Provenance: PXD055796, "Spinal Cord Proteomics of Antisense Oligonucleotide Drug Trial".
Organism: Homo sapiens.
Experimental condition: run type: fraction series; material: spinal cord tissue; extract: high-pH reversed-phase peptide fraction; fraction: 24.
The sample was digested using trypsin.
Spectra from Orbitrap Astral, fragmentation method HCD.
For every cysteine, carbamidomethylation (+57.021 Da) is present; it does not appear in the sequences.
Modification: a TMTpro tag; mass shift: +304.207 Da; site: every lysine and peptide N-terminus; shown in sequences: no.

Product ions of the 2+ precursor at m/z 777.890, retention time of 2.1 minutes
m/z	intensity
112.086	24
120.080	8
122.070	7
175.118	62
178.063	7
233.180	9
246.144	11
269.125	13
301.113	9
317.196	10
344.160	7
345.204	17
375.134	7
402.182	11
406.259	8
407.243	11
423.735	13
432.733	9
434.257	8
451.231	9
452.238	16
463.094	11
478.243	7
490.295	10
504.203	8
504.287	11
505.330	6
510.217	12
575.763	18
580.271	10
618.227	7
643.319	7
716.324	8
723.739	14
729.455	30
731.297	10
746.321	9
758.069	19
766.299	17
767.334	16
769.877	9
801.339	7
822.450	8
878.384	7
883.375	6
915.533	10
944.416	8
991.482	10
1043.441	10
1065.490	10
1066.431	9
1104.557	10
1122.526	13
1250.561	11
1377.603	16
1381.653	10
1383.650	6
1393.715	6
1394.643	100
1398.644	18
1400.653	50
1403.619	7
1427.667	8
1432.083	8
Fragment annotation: y1 at 175.118, immonium R-NH3 at 112.086, y4 at 580.271, b7 at 1104.557, y3 at 451.231, a1 at 406.259, immonium F at 120.080, b1 at 434.257, a2 at 505.330
Top hit: EVQQGEEFER
Certainty: 90%
Chemical formula: C60[13C]7H104N16[15N]2O24; Intensity explained: 17%; Measured neutral mass: 1553.765 Da